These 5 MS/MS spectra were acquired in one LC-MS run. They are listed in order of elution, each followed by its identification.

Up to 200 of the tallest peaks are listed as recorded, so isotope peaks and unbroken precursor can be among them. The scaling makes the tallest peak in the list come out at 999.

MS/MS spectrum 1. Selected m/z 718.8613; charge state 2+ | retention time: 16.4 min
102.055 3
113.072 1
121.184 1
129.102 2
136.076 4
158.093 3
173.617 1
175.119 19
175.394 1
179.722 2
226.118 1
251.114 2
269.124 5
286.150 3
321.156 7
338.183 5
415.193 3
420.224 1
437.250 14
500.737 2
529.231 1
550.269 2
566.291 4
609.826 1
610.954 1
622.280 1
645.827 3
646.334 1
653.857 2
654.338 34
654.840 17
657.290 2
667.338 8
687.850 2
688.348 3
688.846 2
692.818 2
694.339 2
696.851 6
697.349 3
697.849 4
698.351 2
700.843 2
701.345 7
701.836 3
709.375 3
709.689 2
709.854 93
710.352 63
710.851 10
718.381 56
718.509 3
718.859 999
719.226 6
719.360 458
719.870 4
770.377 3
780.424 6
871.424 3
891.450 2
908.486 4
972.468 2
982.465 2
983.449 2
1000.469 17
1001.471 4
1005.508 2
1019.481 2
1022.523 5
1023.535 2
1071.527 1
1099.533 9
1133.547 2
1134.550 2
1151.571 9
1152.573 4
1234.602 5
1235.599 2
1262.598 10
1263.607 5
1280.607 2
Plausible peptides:
  ERENQLTEVYR: 99%
Error: +1.7 ppm; Intensity explained: 93%; Backbone bonds with an ion: 10 of 10; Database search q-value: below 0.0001; Order taken from the database: none
Annotation: 102.055 is a(1) | 136.076 is Y immonium | 158.093 is y(1)-NH3 | 175.119 is y(1) | 269.124 is b(2)-NH3 | 286.150 is b(2) | 321.156 is y(2)-NH3 | 338.183 is y(2) | 415.193 is b(3) | 420.224 is y(3)-NH3 | 437.250 is y(3) | 500.737 is b(8)++ | 529.231 is b(4) | 550.269 is b(9)++ | 566.291 is y(4) | 645.827 is y(10)-NH3++ | 646.334 is y(10)-NH3++ 13C | 654.338 is y(10)++ | 654.840 is y(10)++ 13C | 657.290 is b(5) | 667.338 is y(5) | 709.854 is prec-H2O++ | 710.352 is prec-H2O++ 13C | 710.851 is prec-H2O++ 13C2 | 718.859 is prec++ | 719.360 is prec++ 13C | 770.377 is b(6) | 780.424 is y(6) | 871.424 is b(7) | 891.450 is y(7)-NH3 | 908.486 is y(7) | 972.468 is a(8) | 982.465 is b(8)-H2O | 983.449 is b(8)-NH3 | 1000.469 is b(8) | 1001.471 is b(8) 13C | 1005.508 is y(8)-NH3 | 1022.523 is y(8) | 1023.535 is y(8) 13C | 1099.533 is b(9) | 1133.547 is y(9)-H2O | 1134.550 is y(9)-H2O 13C | 1151.571 is y(9) | 1152.573 is y(9) 13C | 1234.602 is a(10) | 1235.599 is a(10) 13C | 1262.598 is b(10) | 1263.607 is b(10) 13C

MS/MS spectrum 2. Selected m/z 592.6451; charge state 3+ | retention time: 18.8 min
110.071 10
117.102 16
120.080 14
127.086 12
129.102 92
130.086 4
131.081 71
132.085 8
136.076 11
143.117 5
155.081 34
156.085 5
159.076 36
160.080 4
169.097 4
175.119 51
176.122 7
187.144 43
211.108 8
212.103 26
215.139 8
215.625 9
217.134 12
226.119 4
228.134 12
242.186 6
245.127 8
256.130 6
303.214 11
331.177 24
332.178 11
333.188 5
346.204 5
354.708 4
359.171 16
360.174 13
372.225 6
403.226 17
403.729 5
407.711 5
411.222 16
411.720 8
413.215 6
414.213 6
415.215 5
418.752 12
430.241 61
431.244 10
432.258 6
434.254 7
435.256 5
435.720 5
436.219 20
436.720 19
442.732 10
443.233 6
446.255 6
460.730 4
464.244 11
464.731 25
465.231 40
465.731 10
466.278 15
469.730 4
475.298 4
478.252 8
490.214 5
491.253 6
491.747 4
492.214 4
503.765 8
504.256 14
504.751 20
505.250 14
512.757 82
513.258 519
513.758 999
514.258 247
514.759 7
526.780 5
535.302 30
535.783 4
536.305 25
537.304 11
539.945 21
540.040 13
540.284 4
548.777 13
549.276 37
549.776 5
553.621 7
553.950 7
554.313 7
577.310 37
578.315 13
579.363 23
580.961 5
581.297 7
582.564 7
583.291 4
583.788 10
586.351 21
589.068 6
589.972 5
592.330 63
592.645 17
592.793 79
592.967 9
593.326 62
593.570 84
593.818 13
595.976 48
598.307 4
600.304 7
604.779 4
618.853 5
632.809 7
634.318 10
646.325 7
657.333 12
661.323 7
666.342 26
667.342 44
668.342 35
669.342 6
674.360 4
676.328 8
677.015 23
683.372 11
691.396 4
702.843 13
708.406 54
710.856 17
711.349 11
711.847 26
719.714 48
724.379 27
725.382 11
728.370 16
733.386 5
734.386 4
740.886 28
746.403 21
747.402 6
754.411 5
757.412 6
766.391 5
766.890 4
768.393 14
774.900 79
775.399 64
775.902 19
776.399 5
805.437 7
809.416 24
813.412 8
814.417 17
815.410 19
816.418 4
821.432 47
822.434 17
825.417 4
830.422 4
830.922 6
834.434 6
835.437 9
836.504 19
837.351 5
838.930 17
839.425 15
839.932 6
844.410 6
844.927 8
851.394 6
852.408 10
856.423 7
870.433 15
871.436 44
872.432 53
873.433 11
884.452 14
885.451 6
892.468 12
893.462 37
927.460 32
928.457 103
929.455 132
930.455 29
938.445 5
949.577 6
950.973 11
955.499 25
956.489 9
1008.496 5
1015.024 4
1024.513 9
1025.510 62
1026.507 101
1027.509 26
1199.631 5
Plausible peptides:
  VQKERQDAPFFPSAR: 90%
Error: +1.1 ppm; Intensity explained: 14%; Backbone bonds with an ion: 12 of 14; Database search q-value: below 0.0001; Order taken from the database: R5-Q6, S13-A14
Annotation: 120.080 is F immonium | 175.119 is y(1) | 176.122 is y(1) 13C | 211.108 is b(2)-NH3 | 215.625 is y(4)++ | 228.134 is b(2) | 333.188 is y(3) | 411.222 is y(7)++ | 411.720 is y(7)++ 13C | 413.215 is y(4)-NH3 | 430.241 is y(4) | 431.244 is y(4) 13C | 442.732 is b(7)++ | 443.233 is b(7)++ 13C | 478.252 is b(8)++ | 504.256 is y(9)++ | 526.780 is b(9)++ | 577.310 is y(5) | 578.315 is y(5) 13C | 592.645 is prec+++ | 646.325 is y(11)++ | 710.856 is y(12)++ | 724.379 is y(6) | 725.382 is y(6) 13C | 766.391 is y(13)-NH3++ | 766.890 is y(13)-NH3++ 13C | 774.900 is y(13)++ | 775.399 is y(13)++ 13C | 775.902 is y(13)++ 13C2 | 776.399 is y(13)++ 13C3 | 821.432 is y(7) | 822.434 is y(7) 13C | 830.422 is y(14)-NH3++ | 830.922 is y(14)-NH3++ 13C | 838.930 is y(14)++ | 839.425 is y(14)++ 13C | 839.932 is y(14)++ 13C2 | 884.452 is b(7) | 885.451 is b(7) 13C | 892.468 is y(8) | 955.499 is b(8) | 1199.631 is b(10)
Likely interfering peptide: SAPGGFMTMKR, charge 2, m/z 591.79; its peaks: 159.076 is b(2) | 256.130 is b(3) | 303.214 is y(2) | 434.254 is y(3) | 535.302 is y(4) | 666.342 is y(5) | 813.412 is y(6) | 870.433 is y(7) | 927.460 is y(8) | 1024.513 is y(9)

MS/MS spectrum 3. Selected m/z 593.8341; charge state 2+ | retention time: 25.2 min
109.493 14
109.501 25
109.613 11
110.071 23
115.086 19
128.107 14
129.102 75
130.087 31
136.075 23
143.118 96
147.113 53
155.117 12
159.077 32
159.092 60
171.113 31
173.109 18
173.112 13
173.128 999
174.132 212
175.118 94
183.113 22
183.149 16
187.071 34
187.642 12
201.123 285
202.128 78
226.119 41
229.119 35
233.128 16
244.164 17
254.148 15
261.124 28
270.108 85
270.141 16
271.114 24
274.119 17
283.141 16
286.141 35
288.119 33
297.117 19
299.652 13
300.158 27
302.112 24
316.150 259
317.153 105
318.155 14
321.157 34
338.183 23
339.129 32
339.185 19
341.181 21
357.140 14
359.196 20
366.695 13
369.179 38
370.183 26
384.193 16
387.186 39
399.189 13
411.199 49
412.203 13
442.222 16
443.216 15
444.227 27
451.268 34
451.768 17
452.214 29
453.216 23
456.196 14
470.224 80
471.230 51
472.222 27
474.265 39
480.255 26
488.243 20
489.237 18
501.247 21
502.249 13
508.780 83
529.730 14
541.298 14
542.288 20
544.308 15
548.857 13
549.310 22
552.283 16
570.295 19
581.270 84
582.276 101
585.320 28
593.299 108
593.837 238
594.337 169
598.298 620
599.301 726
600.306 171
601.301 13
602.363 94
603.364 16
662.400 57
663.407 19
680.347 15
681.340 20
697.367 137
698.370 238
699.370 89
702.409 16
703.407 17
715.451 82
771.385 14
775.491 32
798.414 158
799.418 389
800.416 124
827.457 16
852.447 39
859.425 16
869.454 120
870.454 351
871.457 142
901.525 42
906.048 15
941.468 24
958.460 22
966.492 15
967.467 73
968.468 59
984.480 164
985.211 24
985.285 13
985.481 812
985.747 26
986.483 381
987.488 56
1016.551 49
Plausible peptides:
  GLDWIKNNVK: 90%
Error: +2.6 ppm; Intensity explained: 13%; Backbone bonds with an ion: 6 of 9; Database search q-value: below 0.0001; Order taken from the database: G1-L2, N7-V9
Annotation: 129.102 is y(1)-H2O | 130.087 is y(1)-NH3 | 143.118 is a(2) | 147.113 is y(1) | 159.092 is W immonium | 171.113 is b(2) | 286.141 is b(3) | 444.227 is a(4) | 451.268 is y(7)++ | 451.768 is y(7)++ 13C | 472.222 is b(4) | 474.265 is y(4) | 508.780 is y(8)++ | 585.320 is prec-NH3++ | 593.837 is prec++ | 594.337 is prec++ 13C | 602.363 is y(5) | 603.364 is y(5) 13C | 715.451 is y(6) | 901.525 is y(7) | 1016.551 is y(8)
Likely interfering peptide: SLDATVPYYR, charge 2, m/z 592.80; its peaks: 175.118 is y(1) | 201.123 is b(2) | 316.150 is b(3) | 338.183 is y(2) | 387.186 is b(4) | 501.247 is y(3) | 598.298 is y(4) | 697.367 is y(5) | 798.414 is y(6) | 869.454 is y(7) | 984.480 is y(8)

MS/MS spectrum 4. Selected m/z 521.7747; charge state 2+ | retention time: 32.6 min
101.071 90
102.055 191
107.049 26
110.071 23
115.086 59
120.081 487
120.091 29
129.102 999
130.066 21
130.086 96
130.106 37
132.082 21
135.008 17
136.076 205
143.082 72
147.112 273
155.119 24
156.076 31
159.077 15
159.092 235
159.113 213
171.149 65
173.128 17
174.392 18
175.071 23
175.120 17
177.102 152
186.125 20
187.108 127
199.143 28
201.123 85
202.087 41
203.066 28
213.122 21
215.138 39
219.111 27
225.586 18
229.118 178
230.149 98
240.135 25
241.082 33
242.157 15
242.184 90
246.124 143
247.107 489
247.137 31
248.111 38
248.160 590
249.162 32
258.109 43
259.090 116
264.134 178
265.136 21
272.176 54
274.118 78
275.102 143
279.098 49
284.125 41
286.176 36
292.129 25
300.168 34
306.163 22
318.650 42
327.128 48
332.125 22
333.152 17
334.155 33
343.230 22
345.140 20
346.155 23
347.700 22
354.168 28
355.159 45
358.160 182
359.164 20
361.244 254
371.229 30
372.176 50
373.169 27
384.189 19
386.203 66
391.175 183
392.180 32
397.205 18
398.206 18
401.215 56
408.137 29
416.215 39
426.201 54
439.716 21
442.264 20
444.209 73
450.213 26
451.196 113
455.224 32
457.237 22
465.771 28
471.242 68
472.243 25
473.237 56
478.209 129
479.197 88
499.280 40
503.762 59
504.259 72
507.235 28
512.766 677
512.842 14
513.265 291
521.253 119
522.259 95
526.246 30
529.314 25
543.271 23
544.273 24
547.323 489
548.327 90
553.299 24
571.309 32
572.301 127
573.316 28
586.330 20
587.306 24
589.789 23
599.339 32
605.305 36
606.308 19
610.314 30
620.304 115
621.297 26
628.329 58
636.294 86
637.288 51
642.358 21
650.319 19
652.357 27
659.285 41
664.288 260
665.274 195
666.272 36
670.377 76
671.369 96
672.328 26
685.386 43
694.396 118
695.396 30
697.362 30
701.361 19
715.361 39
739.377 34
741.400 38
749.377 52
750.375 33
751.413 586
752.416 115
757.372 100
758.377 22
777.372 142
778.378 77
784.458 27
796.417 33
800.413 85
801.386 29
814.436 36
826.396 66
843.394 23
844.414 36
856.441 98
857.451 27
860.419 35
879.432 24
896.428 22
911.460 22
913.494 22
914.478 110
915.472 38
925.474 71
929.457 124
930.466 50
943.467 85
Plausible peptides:
  QYGFWITK: 99%
Error: +6.2 ppm; Intensity explained: 54%; Backbone bonds with an ion: 7 of 7; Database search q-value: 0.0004; Order taken from the database: none
Annotation: 101.071 is a(1) | 120.081 is F immonium | 129.102 is y(1)-H2O | 130.086 is y(1)-NH3 | 130.106 is y(1)-H2O 13C | 136.076 is Y immonium | 147.112 is y(1) | 159.092 is W immonium | 215.138 is internal IT | 230.149 is y(2)-H2O | 248.160 is y(2) | 249.162 is y(2) 13C | 264.134 is a(2) | 265.136 is a(2) 13C | 272.176 is internal WI-CO | 274.118 is b(2)-H2O | 275.102 is b(2)-NH3 | 292.129 is b(2) | 300.168 is internal WI | 332.125 is b(3)-NH3 | 334.155 is internal FW | 343.230 is y(3)-H2O | 347.700 is y(5)++ | 361.244 is y(3) | 391.175 is internal GFW | 392.180 is internal GFW 13C | 401.215 is internal WIT | 478.209 is b(4)-H2O | 479.197 is b(4)-NH3 | 504.259 is internal GFWI | 512.766 is prec-H2O++ | 513.265 is prec-H2O++ 13C | 529.314 is y(4)-H2O | 547.323 is y(4) | 548.327 is y(4) 13C | 664.288 is b(5)-H2O | 665.274 is b(5)-NH3 | 666.272 is b(5)-NH3 13C | 694.396 is y(5) | 695.396 is y(5) 13C | 751.413 is y(6) | 752.416 is y(6) 13C | 777.372 is b(6)-H2O | 778.378 is b(6)-H2O 13C | 896.428 is b(7) | 914.478 is y(7)

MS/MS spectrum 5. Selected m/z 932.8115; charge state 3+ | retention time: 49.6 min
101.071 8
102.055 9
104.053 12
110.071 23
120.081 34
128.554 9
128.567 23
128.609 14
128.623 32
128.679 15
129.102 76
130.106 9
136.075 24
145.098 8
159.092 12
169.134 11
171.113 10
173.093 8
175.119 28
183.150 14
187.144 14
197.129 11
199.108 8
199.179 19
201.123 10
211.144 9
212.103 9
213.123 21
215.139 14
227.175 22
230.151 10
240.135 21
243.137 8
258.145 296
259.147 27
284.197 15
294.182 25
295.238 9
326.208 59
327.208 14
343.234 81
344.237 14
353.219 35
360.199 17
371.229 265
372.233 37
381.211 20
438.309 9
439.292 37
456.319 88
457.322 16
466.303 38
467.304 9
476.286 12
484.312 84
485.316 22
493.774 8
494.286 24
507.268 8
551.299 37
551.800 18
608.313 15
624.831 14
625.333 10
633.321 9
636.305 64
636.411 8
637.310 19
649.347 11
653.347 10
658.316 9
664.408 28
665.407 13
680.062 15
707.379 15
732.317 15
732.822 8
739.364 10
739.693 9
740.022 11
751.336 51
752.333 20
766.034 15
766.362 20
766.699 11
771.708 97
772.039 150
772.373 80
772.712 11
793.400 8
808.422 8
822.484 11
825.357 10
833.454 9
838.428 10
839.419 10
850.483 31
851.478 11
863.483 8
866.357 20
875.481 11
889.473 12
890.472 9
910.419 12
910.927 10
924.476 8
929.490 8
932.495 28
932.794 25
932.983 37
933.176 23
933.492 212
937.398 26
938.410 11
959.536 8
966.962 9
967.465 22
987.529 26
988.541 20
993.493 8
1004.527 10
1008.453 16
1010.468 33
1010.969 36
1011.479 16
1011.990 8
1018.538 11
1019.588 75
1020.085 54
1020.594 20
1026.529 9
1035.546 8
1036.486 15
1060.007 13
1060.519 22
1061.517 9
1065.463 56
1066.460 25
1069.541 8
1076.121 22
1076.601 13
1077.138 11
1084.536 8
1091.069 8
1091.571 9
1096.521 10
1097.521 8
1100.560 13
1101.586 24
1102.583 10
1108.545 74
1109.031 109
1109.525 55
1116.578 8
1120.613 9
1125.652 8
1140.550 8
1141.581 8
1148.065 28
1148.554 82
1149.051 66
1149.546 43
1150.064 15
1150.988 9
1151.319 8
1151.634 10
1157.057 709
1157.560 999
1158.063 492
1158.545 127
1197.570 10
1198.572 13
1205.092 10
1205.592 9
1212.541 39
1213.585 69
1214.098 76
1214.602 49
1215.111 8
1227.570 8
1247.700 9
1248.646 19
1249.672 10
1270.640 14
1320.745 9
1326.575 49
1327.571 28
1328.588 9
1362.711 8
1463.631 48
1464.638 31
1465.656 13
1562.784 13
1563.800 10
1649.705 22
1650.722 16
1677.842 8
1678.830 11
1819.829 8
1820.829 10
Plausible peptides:
  SGLLLPPVSLGLWHNFGAADDFENAR: 99%
Error: +3.4 ppm; Intensity explained: 61%; Backbone bonds with an ion: 18 of 25; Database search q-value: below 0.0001; Order taken from the database: S1-L3, G11-L12, G17-A18, F22-E23, N24-A25
Annotation: 102.055 is E immonium | 110.071 is H immonium | 120.081 is F immonium | 159.092 is W immonium | 169.134 is internal PV-CO | 171.113 is internal GL | 175.119 is y(1) | 183.150 is internal LP-CO | 197.129 is internal PV | 199.179 is internal LL-CO | 201.123 is internal SL | 211.144 is internal LP | 227.175 is internal LL | 230.151 is a(3) | 240.135 is b(3)-H2O | 258.145 is b(3) | 259.147 is b(3) 13C | 284.197 is internal GLL | 294.182 is internal PPV | 343.234 is a(4) | 344.237 is a(4) 13C | 353.219 is b(4)-H2O | 360.199 is y(3) | 371.229 is b(4) | 372.233 is b(4) 13C | 381.211 is internal PPVS | 456.319 is a(5) | 457.322 is a(5) 13C | 466.303 is b(5)-H2O | 467.304 is b(5)-H2O 13C | 484.312 is b(5) | 485.316 is b(5) 13C | 636.305 is y(5) | 637.310 is y(5) 13C | 732.317 is y(13)++ | 732.822 is y(13)++ 13C | 751.336 is y(6) | 752.333 is y(6) 13C | 825.357 is y(14)++ | 866.357 is y(7) | 910.419 is y(16)++ | 910.927 is y(16)++ 13C | 937.398 is y(8) | 966.962 is y(17)++ | 1010.468 is y(18)++ | 1010.969 is y(18)++ 13C | 1060.007 is y(19)++ | 1065.463 is y(10) | 1066.460 is y(10) 13C | 1148.065 is y(21)-H2O++ | 1148.554 is y(21)-NH3++ | 1149.051 is y(21)-NH3++ 13C | 1149.546 is y(21)-NH3++ 13C2 | 1157.057 is y(21)++ | 1157.560 is y(21)++ 13C | 1158.063 is y(21)++ 13C2 | 1205.092 is y(22)-NH3++ | 1205.592 is y(22)-NH3++ 13C | 1212.541 is y(11) | 1213.585 is y(22)++ | 1326.575 is y(12) | 1327.571 is y(12) 13C | 1463.631 is y(13) | 1464.638 is y(13) 13C | 1649.705 is y(14) | 1650.722 is y(14) 13C | 1819.829 is y(16) | 1820.829 is y(16) 13C

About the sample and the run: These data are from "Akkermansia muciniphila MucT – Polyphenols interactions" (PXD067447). Derived from Akkermansia muciniphila ATCC BAA-835. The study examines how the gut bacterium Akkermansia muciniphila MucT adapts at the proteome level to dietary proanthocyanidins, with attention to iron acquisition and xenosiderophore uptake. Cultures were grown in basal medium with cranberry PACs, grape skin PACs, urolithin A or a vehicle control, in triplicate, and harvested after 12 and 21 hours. Recorded for this sample: strain: MucT (ATCC BAA-835); material: cells; medium: basal medium; treatment: vehicle control; time: 21 h. Protease used: trypsin. Recorded with HCD fragmentation (instrument: Orbitrap Exploris 480).